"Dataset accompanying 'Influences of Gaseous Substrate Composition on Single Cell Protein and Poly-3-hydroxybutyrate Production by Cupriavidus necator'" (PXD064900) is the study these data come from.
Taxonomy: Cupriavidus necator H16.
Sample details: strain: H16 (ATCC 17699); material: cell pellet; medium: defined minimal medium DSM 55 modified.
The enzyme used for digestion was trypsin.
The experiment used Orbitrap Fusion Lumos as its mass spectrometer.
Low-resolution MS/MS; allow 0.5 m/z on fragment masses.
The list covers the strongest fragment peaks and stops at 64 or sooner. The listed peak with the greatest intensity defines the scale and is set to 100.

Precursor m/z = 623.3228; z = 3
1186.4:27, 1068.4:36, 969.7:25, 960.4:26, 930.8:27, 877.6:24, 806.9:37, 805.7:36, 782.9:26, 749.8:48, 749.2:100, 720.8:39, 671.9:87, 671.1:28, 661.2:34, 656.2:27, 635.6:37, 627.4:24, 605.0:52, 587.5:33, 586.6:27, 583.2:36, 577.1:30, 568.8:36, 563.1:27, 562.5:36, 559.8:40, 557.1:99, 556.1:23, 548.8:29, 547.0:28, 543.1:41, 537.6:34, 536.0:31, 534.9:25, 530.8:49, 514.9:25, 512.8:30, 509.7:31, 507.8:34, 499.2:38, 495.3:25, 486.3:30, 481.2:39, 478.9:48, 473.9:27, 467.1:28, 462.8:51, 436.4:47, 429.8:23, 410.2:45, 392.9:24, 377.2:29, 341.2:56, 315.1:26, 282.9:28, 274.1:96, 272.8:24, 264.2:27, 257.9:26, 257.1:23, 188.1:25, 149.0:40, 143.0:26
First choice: EQLGVAEERAEVPADVR
ID confidence: 99%
Modified residues: none
Precursor error: +1.6 ppm
Explained intensity: 25%
Cleavages seen: 7 of 16
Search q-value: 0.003
From protein: Molybdopterin synthase sulfur carrier subunit (moaD, Q0K9G1)
Residues: 13-29
Organism: Cupriavidus necator
Observed mass: 1866.947 Da
Explained peaks: 257.1 (y2-NH3), 257.9 (b2), 264.2 (b5²⁺), 274.1 (y2), 481.2 (y13³⁺), 537.6 (y15³⁺), 557.1 (y5), 635.6 (y11²⁺), 656.2 (y6 or b12²⁺), 720.8 (y13²⁺), 749.2 (y14²⁺), 805.7 (y15²⁺)